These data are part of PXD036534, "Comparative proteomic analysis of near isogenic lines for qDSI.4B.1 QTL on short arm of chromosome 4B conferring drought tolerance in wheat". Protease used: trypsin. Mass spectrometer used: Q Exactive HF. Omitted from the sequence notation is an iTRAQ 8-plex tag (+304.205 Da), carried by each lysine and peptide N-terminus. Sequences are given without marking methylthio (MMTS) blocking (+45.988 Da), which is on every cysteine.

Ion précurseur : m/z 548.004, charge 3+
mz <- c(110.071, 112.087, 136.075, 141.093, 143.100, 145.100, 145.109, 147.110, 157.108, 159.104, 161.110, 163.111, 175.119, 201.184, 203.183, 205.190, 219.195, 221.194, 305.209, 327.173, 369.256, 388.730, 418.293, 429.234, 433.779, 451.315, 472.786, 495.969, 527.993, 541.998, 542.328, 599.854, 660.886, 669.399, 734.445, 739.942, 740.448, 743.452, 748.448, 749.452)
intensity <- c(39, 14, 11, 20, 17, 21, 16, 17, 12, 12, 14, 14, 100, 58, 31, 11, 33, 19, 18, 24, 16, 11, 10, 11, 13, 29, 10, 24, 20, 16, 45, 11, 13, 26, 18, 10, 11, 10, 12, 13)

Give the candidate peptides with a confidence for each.
KEFANLRR (high, 95%)

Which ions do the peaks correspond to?
175.119 is y1+ | 542.328 is precursor-NH3+++ | 734.445 is b7++ | 369.256 is b1++ | 541.998 is precursor-H2O+++ | 112.087 is Imm-R-NH3 | 433.779 is b2++ | 157.108 is y1-H2O+ | 599.854 is b5++ | 388.730 is y6++

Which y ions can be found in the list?
y1 and y6.

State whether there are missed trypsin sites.
Total missed: 2 (after K1 and R7).

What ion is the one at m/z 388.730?
The signal at m/z 388.730 is annotated y6++: the last 6 residues (FANLRR), charge 2+.

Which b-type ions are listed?
b1, b2, b5 and b7.